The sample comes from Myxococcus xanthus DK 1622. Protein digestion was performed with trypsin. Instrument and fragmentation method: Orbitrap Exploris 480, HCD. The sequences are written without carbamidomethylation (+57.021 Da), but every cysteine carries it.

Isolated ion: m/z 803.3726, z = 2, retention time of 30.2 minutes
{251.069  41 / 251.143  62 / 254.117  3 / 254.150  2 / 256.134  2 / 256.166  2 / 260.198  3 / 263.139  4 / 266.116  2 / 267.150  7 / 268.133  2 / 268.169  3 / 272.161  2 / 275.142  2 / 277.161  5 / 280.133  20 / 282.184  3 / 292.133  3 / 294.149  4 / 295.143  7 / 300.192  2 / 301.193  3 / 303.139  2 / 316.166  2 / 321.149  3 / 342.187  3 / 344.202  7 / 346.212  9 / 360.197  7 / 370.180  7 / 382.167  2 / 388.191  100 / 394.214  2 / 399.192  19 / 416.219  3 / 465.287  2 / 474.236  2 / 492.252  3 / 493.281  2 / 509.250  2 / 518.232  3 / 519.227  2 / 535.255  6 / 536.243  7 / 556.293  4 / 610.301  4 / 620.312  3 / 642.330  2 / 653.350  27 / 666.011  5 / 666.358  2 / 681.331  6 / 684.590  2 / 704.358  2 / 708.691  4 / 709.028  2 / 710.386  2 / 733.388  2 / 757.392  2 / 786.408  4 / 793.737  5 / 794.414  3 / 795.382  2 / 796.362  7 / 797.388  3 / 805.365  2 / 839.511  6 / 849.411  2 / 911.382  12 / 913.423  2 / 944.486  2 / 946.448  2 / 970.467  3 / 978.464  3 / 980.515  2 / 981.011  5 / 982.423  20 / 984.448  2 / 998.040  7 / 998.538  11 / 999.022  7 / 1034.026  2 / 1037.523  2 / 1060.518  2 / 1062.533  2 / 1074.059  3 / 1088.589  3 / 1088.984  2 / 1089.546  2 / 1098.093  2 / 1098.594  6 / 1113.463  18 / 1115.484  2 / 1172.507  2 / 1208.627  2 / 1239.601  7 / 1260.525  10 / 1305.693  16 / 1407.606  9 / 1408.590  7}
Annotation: 509.250 -> y_4 | 610.301 -> y_5 +T | 681.331 -> y_6 +A | 796.362 -> y_7 +D | 911.382 -> y_8 +D | 982.423 -> y_9 +A | 1113.463 -> y_10 +M | 1260.525 -> y_11 +F | 1407.606 -> y_12 +F | 346.212 -> b_3 +VVF | 493.281 -> b_4 +F | 465.287 -> a_4
Best match: VVFFMADDATNYGR, 0.99
Molecular formula: C72H104N18O22S | Mass error: +0.8 ppm | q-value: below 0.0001 | From protein: Biopolymer transport protein, ExbD/TolR family (MXAN_1446, Q1DCC0) | Protein positions: 109-122 | Protein's organism: Myxococcus xanthus | Residues whose order the peaks leave open: N11-R14